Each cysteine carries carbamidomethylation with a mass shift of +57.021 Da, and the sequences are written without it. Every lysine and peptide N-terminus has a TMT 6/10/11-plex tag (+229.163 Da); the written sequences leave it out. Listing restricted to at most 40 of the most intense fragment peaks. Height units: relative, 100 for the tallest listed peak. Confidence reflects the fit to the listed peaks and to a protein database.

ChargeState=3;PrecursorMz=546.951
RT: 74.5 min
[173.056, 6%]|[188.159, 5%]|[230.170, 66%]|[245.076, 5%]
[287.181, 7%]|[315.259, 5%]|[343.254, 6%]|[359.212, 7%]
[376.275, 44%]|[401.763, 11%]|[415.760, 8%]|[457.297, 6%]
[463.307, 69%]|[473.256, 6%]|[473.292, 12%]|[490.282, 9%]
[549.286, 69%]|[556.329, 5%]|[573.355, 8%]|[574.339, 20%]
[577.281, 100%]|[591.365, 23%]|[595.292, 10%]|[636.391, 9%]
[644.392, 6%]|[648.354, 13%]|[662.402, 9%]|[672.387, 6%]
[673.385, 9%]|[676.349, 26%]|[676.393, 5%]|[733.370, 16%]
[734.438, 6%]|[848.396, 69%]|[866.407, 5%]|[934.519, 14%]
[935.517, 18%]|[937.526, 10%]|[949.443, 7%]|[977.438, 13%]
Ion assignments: -
Candidates, best first: unassigned

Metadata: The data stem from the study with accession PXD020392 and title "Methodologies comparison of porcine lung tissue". Taxon: Sus scrofa domesticus. Sample conditions: material: lung tissue; tmt mix: control and hydrogen sulfide inhalation lung samples; fraction: fraction 4. Peptides were produced with trypsin as the protease. Note that the data were acquired on Orbitrap Fusion Lumos with HCD fragmentation.